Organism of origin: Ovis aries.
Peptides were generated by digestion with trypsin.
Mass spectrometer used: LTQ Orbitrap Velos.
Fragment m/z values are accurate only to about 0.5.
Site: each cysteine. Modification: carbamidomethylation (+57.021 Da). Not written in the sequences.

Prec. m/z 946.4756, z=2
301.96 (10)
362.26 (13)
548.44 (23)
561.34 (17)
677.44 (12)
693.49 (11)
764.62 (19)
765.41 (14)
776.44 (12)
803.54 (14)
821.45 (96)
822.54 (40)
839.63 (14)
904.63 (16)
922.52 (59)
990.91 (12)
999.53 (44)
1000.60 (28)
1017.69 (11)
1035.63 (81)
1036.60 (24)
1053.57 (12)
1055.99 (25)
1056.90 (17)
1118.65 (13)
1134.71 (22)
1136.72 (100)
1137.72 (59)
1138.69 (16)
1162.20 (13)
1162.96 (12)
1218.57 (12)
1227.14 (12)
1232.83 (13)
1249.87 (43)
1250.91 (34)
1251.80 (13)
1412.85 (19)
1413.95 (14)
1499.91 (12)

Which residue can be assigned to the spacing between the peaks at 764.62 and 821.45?
Gap of 56.83 observed, consistent with residue mass 57.02 for glycine (G).

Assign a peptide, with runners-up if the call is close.
- YAASSYLTLTGSEWKSK (confidence 0.99)

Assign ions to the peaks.
362.26 (y3) | 548.44 (y4) | 677.44 (y5) | 764.62 (y6) | 803.54 (y7-18) | 821.45 (y7) | 822.54 (y7 isotope) | 904.63 (y8-18) | 922.52 (y8) | 1017.69 (y9-18) | 1035.63 (y9) | 1036.60 (y9 isotope) | 1053.57 (b10-18) | 1118.65 (y10-18) | 1136.72 (y10) | 1137.72 (y10 isotope) | 1232.83 (y11-17) | 1249.87 (y11) | 1250.91 (y11 isotope) | 1412.85 (y12) | 1413.95 (y12 isotope) | 1499.91 (y13)

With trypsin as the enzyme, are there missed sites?
No cut occurred after K15, so the count is 1.

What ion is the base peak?
Peak m/z 1136.72 -> y10: the last 10 residues (TLTGSEWKSK), charge 1+.

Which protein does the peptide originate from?
Ig-like domain-containing protein (JEQ12_007521, A0A836CU14), residues 415 to 431 (not unique: other genes encoding it, 1).